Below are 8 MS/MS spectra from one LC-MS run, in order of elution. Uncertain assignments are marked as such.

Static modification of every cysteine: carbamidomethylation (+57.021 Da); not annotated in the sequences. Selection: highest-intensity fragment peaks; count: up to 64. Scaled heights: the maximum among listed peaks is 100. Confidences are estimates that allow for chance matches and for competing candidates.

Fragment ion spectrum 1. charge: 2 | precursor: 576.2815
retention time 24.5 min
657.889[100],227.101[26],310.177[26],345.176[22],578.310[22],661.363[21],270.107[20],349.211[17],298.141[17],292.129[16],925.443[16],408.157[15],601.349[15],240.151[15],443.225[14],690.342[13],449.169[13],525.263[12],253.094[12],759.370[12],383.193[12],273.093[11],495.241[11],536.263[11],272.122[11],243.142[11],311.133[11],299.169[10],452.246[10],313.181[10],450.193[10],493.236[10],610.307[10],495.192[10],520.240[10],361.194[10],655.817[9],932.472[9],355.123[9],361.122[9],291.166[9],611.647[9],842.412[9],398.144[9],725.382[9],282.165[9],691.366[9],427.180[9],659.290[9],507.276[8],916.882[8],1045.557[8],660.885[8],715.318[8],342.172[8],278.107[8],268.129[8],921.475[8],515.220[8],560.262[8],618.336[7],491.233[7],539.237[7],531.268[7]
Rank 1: (+26)-AEAESLYQSK
ID confidence: unlikely, 35%
Could also be: something unlisted [likely, 65%]
Marked peaks: 227.101 -> b2 | 298.141 -> b3 | 345.176 -> y3-NH3 | 427.180 -> b4 | 525.263 -> y4 | 725.382 -> y6

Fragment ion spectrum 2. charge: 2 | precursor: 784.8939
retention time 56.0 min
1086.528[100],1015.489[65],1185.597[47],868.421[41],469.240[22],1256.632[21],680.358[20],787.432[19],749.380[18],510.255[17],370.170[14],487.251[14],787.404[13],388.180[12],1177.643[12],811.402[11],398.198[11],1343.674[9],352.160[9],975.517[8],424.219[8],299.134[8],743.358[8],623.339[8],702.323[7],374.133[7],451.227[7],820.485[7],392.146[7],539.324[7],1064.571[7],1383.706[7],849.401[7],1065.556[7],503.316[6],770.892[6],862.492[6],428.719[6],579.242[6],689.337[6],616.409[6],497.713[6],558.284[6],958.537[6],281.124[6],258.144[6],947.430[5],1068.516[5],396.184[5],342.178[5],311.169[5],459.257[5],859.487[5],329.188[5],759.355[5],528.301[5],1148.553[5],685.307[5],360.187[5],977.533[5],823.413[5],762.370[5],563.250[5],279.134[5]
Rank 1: (ac)-DSFLDEGFILDKK
ID confidence: unlikely, 30%
Could also be: something unlisted [likely, 70%]
Marked peaks: 374.133 -> b3-H2O | 392.146 -> b3 | 503.316 -> y4 | 616.409 -> y5 | 820.485 -> y7 | 1064.571 -> y9 | 1177.643 -> y10

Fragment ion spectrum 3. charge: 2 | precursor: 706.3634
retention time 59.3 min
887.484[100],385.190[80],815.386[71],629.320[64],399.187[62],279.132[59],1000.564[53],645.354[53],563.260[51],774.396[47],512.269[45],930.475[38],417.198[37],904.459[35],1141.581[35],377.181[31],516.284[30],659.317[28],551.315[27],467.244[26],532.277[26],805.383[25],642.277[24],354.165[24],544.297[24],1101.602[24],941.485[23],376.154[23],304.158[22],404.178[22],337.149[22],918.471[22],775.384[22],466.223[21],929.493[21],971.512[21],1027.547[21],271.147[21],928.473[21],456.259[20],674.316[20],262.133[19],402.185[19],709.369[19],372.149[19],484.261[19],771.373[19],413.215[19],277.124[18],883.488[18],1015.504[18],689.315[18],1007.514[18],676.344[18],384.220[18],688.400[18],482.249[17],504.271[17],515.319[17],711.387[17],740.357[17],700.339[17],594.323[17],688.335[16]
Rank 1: (+26)-IMNVLGEPIDER
ID confidence: probable, 85%
Could also be: something unlisted [unlikely, 15%]
Theoretical neutral mass: 1410.7177 Da
Precursor mass error: -3.9 ppm
Intensity explained: 25%
Order not shown by the fragments: I1-M2, G6-E7, I9-D10, E11-R12
Marked peaks: 271.147 -> b2 | 304.158 -> y2 | 385.190 -> b3 | 399.187 -> y7-H2O++ | 484.261 -> b4 | 532.277 -> y4 | 629.320 -> y5 | 740.357 -> y6-H2O | 815.386 -> y7 | 928.473 -> y8 | 1027.547 -> y9 | 1141.581 -> y10

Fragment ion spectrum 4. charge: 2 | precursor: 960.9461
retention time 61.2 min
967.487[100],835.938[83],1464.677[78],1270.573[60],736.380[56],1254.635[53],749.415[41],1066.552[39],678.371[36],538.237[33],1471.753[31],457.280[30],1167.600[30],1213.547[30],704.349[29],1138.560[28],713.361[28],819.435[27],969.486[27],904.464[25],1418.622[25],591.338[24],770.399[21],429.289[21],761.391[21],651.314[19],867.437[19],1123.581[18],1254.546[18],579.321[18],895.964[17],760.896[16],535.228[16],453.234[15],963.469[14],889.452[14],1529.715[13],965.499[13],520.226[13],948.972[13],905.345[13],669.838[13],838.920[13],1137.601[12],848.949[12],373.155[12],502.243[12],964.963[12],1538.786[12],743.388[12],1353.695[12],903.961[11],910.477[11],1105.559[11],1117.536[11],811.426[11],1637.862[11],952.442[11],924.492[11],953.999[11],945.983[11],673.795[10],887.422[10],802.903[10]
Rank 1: MASTFIGN(deam)STSIQEMFR
ID confidence: possible, 50%
Could also be: MASTFIGNSTSIQ(deam)EMFR [unlikely, 5%]; something unlisted [possible, 45%]
The site of the modification is ambiguous.
Marked peaks (best match): 373.155 -> b4-H2O | 453.234 -> y3 | 520.226 -> b5-H2O | 538.237 -> b5 | 651.314 -> b6 | 952.442 -> prec-NH3++ | 1213.547 -> y10 | 1270.573 -> y11

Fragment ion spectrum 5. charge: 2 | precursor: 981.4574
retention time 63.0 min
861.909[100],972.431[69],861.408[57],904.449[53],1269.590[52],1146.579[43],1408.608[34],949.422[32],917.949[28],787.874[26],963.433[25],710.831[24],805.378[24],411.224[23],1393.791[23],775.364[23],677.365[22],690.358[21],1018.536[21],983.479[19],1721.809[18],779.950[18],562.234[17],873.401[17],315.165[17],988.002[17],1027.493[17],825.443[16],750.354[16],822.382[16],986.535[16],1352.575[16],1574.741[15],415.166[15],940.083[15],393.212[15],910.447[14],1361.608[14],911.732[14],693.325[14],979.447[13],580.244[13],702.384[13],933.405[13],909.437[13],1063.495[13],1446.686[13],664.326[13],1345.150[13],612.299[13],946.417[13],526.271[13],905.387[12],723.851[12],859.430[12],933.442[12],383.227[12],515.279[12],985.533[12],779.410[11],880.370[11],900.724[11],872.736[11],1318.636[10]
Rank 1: (ac)-MASTFIGNSTSIQEMFR
ID confidence: unlikely, 35%
Could also be: something unlisted [likely, 65%]
Marked peaks: 415.166 -> b4-H2O | 562.234 -> b5-H2O | 580.244 -> b5 | 693.325 -> b6 | 750.354 -> b7 | 859.430 -> y15++ | 910.447 -> y7 | 933.405 -> b9-H2O | 1269.590 -> y11

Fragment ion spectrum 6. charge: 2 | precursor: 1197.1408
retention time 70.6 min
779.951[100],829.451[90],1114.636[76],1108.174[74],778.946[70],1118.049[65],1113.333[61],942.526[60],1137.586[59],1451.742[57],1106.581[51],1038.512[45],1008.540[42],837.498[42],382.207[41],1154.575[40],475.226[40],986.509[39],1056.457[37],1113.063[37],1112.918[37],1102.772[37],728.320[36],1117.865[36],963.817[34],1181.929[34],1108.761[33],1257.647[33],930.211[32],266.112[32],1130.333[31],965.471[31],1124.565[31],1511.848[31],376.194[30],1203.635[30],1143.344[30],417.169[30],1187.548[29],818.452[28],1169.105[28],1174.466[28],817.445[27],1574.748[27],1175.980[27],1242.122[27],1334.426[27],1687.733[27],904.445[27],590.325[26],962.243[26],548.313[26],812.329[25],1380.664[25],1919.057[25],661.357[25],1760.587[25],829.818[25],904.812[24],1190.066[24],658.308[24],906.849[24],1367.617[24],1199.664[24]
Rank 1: (+26)-NQILNLTTDNANILLQIDNAR
ID confidence: unlikely, 25%
Could also be: something unlisted [likely, 75%]
Marked peaks: 382.207 -> b3 | 475.226 -> y4 | 829.451 -> y7 | 942.526 -> y8 | 1451.742 -> b13 | 1919.057 -> b17

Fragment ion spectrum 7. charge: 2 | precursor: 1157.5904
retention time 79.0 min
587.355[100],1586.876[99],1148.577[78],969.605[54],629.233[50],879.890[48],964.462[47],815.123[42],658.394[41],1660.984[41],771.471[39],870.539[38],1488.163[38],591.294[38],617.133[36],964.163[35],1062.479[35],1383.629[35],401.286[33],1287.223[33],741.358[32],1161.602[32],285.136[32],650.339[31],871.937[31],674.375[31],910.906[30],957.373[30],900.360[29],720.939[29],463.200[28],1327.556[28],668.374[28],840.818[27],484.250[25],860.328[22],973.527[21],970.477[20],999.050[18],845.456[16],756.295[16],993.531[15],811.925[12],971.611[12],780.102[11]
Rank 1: (ac)-VQDDEVGDGTTSVVVLAGELLR
ID confidence: possible, 40%
Could also be: something unlisted [possible, 60%]
Marked peaks: 401.286 -> y3 | 587.355 -> y5 | 629.233 -> b5 | 658.394 -> y6 | 771.471 -> y7 | 870.539 -> y8 | 900.360 -> b8 | 957.373 -> b9 | 969.605 -> y9 | 1148.577 -> prec-H2O++ | 1327.556 -> b13-H2O | 1586.876 -> y16

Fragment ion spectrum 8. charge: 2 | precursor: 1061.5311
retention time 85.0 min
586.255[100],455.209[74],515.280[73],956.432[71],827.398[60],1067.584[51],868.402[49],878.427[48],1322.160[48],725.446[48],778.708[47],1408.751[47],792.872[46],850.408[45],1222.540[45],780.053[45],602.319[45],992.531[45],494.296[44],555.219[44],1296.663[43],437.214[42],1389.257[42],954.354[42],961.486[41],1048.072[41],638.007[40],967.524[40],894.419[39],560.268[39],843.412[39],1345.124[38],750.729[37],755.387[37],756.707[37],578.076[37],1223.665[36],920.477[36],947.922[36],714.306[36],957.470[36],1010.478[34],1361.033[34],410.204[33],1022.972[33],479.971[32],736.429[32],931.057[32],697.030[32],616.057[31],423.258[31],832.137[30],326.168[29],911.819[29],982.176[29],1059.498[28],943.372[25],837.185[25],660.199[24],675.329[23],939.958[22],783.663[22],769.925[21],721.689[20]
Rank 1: (+26)-ADLEMQIESLTEELAYLK
ID confidence: probable, 90%
Theoretical neutral mass: 2121.0551 Da
Precursor mass error: -3.5 ppm
Intensity explained: 21%
Order not shown by the fragments: A1-L3, S9-E12, E13-L14, Y16-K18
Marked peaks: 326.168 -> b3 | 423.258 -> y3 | 455.209 -> b4 | 494.296 -> y4 | 586.255 -> b5 | 714.306 -> b6 | 736.429 -> y6 | 827.398 -> b7 | 956.432 -> b8 | 1408.751 -> y12

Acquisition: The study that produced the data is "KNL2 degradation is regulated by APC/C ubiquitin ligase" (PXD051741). organism=Arabidopsis thaliana. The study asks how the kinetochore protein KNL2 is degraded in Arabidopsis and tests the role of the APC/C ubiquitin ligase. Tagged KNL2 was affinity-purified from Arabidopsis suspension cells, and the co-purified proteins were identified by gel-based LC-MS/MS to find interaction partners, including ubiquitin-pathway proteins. Recorded for this sample: extract: IgG bead affinity purification, in-gel tryptic digest. The peptides come from proteins digested with trypsin. The mass spectrometer used for acquisition was maXis.